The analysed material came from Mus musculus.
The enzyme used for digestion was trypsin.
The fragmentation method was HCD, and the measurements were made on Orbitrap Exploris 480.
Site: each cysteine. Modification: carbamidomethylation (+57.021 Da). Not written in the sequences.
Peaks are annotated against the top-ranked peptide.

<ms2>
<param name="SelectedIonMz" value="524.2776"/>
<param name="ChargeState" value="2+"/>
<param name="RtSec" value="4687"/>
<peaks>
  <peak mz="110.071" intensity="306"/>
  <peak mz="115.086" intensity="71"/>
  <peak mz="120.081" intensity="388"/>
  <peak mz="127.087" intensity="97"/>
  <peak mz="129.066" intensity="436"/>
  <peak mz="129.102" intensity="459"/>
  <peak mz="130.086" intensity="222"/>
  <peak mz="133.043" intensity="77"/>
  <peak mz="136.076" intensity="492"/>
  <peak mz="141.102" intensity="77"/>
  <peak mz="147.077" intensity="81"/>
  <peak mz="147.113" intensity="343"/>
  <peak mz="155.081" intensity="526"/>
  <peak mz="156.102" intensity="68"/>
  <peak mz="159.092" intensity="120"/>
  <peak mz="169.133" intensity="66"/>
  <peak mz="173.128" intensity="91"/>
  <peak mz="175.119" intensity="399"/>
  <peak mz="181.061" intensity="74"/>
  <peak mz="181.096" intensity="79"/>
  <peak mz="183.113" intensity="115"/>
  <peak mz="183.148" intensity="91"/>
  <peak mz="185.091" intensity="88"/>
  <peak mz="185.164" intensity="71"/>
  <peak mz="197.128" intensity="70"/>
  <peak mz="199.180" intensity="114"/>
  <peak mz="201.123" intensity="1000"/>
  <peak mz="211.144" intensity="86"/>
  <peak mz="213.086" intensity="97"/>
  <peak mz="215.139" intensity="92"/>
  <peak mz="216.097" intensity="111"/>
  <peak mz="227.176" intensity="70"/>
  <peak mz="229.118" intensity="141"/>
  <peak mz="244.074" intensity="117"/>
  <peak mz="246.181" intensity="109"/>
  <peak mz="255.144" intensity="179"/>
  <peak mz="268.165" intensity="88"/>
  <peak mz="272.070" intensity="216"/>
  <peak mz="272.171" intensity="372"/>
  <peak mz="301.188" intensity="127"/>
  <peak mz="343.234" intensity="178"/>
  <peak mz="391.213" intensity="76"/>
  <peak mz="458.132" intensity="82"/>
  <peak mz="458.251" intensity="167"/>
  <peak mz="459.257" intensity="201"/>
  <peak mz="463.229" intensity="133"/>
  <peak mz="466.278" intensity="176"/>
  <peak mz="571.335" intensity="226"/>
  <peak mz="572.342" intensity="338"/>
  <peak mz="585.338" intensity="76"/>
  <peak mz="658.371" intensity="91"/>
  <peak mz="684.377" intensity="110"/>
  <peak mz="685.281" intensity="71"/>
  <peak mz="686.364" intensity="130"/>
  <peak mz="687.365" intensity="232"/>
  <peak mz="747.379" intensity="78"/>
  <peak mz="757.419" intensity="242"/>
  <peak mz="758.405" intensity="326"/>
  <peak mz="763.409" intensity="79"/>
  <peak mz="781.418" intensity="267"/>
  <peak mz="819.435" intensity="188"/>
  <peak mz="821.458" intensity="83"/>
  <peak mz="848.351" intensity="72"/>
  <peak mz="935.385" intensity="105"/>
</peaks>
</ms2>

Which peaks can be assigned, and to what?
120.081 immonium F; 129.102 y1-18; 130.086 y1-17; 147.113 y1; 201.123 a2; 229.118 b2; 246.181 y2; 343.234 y3; 458.251 y8-17^2+; 819.435 y7

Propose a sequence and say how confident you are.
DISQNFPVK
Conf.: firm, 99%

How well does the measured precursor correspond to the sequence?
Referenced to the computed m/z of 524.2771, the error is +0.9 ppm.

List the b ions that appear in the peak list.
b2.